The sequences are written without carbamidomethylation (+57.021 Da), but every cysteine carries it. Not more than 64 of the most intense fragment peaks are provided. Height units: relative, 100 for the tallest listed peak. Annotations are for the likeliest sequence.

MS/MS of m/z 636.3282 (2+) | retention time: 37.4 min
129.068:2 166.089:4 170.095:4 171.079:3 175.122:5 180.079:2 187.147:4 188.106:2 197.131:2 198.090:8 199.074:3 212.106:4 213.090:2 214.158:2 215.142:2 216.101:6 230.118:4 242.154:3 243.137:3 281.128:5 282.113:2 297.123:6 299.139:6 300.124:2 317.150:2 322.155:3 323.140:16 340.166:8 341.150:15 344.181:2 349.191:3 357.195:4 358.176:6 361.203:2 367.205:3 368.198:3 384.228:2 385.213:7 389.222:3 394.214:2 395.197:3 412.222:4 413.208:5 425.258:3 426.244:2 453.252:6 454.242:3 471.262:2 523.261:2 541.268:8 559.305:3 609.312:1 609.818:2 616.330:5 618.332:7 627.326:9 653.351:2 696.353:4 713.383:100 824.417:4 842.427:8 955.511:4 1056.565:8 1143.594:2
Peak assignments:
175.122	y1
361.203	y2
559.305	y4
616.330	y5
713.383	y6
357.195	y6^2
842.427	y7
955.511	y8
1056.565	y9
1143.594	y10
216.101	b2
317.150	b3
696.353	y6-17
824.417	y7-18
198.090	b2-18
199.074	b2-17
299.139	b3-18
300.124	b3-17
412.222	b4-18
413.208	b4-17
541.268	b5-18
188.106	a2
627.326	precursor-18^2
187.147	int. TL-28
197.131	int. TL-18
215.142	int. TL
243.137	int. LE
Best candidate: QSTLEPGPTWR
Probability: 99%
Modified residues: none
Molecular formula: C56H86N16O18
Error: +8.8 ppm
Intensity explained: 60%
Cleavages seen: 9 of 10
From protein: Transmembrane protein 184B (TMEM184B, Q9Y519)
Position in protein: 367-377
Measured neutral mass: 1270.642 Da
Order not shown by the fragments: P8-T9

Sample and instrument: Material from Homo sapiens was analysed. Dissociation method: HCD.